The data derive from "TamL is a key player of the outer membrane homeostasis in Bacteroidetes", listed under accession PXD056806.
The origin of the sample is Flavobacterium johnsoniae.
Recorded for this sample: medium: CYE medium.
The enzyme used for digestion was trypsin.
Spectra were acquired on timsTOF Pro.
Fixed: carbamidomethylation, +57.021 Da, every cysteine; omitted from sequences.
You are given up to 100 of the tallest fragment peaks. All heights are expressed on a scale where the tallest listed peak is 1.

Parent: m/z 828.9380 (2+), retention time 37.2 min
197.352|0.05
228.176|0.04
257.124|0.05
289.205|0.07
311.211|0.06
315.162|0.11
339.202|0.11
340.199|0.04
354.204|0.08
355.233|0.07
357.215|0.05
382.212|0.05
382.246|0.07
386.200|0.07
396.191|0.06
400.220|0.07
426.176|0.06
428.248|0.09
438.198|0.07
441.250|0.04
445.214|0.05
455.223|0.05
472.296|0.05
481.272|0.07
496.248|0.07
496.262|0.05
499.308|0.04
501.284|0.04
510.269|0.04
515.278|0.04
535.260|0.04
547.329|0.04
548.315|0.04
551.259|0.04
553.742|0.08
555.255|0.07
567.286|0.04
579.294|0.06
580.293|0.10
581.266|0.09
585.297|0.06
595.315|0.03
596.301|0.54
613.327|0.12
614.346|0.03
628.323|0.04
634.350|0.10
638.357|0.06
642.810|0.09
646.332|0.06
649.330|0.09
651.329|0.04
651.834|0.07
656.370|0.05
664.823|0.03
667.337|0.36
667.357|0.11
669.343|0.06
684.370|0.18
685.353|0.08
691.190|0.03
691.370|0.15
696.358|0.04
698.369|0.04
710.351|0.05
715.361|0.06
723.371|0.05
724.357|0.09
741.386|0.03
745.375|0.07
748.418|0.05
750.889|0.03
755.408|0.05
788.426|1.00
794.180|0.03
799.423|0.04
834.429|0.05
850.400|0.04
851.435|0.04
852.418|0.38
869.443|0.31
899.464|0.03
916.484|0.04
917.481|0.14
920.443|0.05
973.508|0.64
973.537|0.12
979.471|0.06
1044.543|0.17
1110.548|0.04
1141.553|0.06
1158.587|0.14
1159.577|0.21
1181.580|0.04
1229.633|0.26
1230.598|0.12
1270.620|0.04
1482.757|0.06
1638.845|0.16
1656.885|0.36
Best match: GVSIAANAGQPGSASTIR
Confidence: high, 99%
Mods: none
Calculated monoisotopic mass: 1655.8591 Da
Intensity explained: 54%
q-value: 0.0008
From protein: TonB-linked outer membrane protein, SusC/RagA family (SAMN05444388_101374, A0A1M5GE35)
Location: 148-165
Protein's organism: Flavobacterium johnsoniae
Neutral mass: 1655.861 Da
Identified fragments: y5 at 547.329; y6 at 634.350; y7 at 691.370; y8 at 788.426; y9 at 916.484; y10 at 973.508; y11 at 1044.543; y12 at 1158.587; y13 at 1229.633; y16²⁺ at 750.889; b4 at 357.215; b5 at 428.248; b7 at 613.327; b8 at 684.370; b9 at 741.386; b10 at 869.443; b13 at 1110.548; b14 at 1181.580; b17 at 1482.757; y9-NH3 at 899.464; y12-NH3 at 1141.553; y15-H2O²⁺ at 698.369; b4-H2O at 339.202; b6-H2O at 481.272; b7-H2O at 595.315; b7-NH3 at 596.301; b8-NH3 at 667.337; b9-H2O at 723.371; b9-NH3 at 724.357; b10-H2O at 851.435; b10-NH3 at 852.418; a8 at 656.370; internal AAN at 257.124